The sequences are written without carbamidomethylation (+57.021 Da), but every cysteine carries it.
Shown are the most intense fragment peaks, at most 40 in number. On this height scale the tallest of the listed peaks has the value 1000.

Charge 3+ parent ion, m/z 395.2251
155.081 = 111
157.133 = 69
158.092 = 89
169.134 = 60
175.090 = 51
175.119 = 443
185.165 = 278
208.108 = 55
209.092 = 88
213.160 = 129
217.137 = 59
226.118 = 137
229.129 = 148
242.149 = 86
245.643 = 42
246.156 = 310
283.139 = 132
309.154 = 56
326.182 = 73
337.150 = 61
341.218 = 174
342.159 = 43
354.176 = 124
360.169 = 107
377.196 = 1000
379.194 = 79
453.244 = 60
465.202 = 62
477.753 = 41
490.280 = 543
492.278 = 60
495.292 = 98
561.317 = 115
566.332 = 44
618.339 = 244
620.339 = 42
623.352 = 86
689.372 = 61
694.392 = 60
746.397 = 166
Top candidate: VLQPGAGAIMAR
Probability: 0.99
Modifications: none; Theoretical neutral mass: 1182.6543 Da; Backbone bonds with an ion: 10 of 11; Protein: 3-ketoacyl-CoA thiolase, peroxisomal (ACAA1, P09110); Measured neutral mass: 1182.653 Da; Residues whose order the peaks leave open: V1-L2
Matched peaks:
155.081 = 111 <int. PG>
157.133 = 69 <?>
158.092 = 89 <y1-NH3>
169.134 = 60 <?>
175.090 = 51 <?>
175.119 = 443 <y1>
185.165 = 278 <a2>
208.108 = 55 <?>
209.092 = 88 <?>
213.160 = 129 <b2>
217.137 = 59 <?>
226.118 = 137 <int. QP>
229.129 = 148 <y2-NH3>
242.149 = 86 <int. LQ>
245.643 = 42 <y4²⁺>
246.156 = 310 <y2>
283.139 = 132 <int. QPG>
309.154 = 56 <?>
326.182 = 73 <?>
337.150 = 61 <?>
341.218 = 174 <b3>
342.159 = 43 <?>
354.176 = 124 <int. QPGA>
360.169 = 107 <y3-NH3>
377.196 = 1000 <y3>
379.194 = 79 <?>
453.244 = 60 <?>
465.202 = 62 <?>
477.753 = 41 <?>
490.280 = 543 <y4>
492.278 = 60 <?>
495.292 = 98 <b5>
561.317 = 115 <y5>
566.332 = 44 <b6>
618.339 = 244 <y6>
620.339 = 42 <?>
623.352 = 86 <b7>
689.372 = 61 <y7>
694.392 = 60 <b8>
746.397 = 166 <y8>

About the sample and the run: Sample: Homo sapiens. The experiment used HCD for fragmentation.